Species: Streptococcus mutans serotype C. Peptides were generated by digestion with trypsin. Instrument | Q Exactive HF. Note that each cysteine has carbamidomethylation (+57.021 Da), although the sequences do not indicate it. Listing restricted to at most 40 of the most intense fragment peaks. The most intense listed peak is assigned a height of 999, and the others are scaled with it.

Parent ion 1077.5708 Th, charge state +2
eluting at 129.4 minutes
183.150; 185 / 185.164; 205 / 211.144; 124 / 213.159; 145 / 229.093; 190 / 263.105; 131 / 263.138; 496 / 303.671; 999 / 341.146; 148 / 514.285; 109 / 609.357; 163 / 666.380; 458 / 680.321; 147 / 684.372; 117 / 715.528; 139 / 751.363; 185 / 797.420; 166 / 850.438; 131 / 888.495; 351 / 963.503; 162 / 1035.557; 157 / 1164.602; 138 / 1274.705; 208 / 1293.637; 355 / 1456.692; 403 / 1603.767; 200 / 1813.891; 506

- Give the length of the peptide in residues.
  Length: 17 residues.

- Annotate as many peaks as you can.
  888.495 y7 | 1035.557 y8 +F | 1164.602 y9 +E | 1293.637 y10 +E | 1456.692 y11 +Y | 1603.767 y12 +F | 1813.891 y14 +PL | 213.159 b2 +VI | 185.164 a2

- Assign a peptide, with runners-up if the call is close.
    VIQPLFYEEFPNFELIR, 99%

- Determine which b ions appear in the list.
  b2.

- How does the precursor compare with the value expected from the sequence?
  +3.4 ppm, based on a calculated m/z of 1077.5671.

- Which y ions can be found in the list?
  y7, y8, y9, y10, y11, y12 and y14.